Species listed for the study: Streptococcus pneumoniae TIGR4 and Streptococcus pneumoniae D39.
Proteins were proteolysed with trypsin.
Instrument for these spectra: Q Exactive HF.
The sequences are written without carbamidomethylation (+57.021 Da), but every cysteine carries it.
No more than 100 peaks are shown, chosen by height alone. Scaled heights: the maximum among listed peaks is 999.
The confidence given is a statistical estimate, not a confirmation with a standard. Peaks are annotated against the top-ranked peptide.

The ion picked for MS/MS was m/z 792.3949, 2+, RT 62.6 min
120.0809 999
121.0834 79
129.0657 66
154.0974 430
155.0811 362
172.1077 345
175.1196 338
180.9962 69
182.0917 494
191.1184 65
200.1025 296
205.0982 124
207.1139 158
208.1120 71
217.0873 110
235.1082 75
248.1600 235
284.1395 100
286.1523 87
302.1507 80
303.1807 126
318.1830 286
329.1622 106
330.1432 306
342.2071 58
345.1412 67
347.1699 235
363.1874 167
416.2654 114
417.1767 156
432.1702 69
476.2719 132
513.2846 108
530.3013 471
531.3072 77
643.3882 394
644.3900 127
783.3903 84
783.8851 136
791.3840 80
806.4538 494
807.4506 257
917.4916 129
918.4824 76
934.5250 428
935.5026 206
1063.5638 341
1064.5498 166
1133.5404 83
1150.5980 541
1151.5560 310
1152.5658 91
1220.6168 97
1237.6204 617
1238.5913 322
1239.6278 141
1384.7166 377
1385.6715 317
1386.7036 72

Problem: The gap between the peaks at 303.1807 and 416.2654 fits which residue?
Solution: The gap equals 113.0847 and corresponds to leucine or isoleucine (L/I), which has a residue mass of 113.0841.

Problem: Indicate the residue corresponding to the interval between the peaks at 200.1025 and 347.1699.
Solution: The step is 147.0674; phenylalanine (F) has residue mass 147.0684 and matches it.

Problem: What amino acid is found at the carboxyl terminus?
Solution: The residue is arginine (R).

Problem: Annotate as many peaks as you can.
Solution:
120.0809 Imm-F
1237.6204 y10
1150.5980 y9
806.4538 y6
182.0917 b2-H2O
530.3013 y4
934.5250 y7
643.3882 y5
1384.7166 y11
172.1077 a2
1063.5638 y8
175.1196 y1
330.1432 b3-NH3
200.1025 b2
807.4506 y6+i
347.1699 b3
207.1139 internal-FS-CO
417.1767 b4-NH3
783.8851 precursor-NH3^2
917.4916 y7-NH3
644.3900 y5+i
303.1807 y2
416.2654 y3
513.2846 y4-NH3
329.1622 b3-H2O
1220.6168 y10-NH3
286.1523 y2-NH3
783.3903 precursor-H2O^2
1133.5404 y9-NH3
121.0834 Imm-F+i
531.3072 y4+i
235.1082 internal-FS
345.1412 internal-SEQ

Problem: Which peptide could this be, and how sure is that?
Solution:
#1 QAFSSEQYLNLQR | firm, 99%